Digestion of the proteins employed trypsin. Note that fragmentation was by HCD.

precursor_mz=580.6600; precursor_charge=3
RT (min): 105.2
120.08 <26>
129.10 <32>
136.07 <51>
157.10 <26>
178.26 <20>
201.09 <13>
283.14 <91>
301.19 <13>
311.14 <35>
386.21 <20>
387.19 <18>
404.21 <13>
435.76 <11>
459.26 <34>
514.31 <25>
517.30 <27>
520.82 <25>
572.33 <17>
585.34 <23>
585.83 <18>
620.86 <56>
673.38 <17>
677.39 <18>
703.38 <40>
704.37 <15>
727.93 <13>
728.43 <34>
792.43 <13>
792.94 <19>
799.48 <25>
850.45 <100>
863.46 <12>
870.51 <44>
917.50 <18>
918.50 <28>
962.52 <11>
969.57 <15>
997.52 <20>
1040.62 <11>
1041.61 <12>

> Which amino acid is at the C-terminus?
The residue is arginine (R).

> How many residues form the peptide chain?
Length: 18 residues.

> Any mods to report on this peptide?
None.

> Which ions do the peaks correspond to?
620.86 = y13^2 | 870.51 = y9 | 728.43 = y7 | 129.10 = a2 | 157.10 = b2 | 799.48 = y8 | 514.31 = y5 | 520.82 = y11^2 | 585.34 = y12^2 | 677.39 = y14^2 | 387.19 = b4 | 969.57 = y10 | 727.93 = y15^2 | 792.43 = y16^2 | 435.76 = y9^2 | 1040.62 = y11

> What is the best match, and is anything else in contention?
1. GVETLAEAVAATLGPKGR, 99%

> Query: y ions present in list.
y5, y7, y8, y9, y10, y11, y12, y13, y14, y15 and y16.

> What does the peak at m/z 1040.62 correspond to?
Identity of m/z 1040.62: y11 - the last 11 residues (AVAATLGPKGR), charge 1+.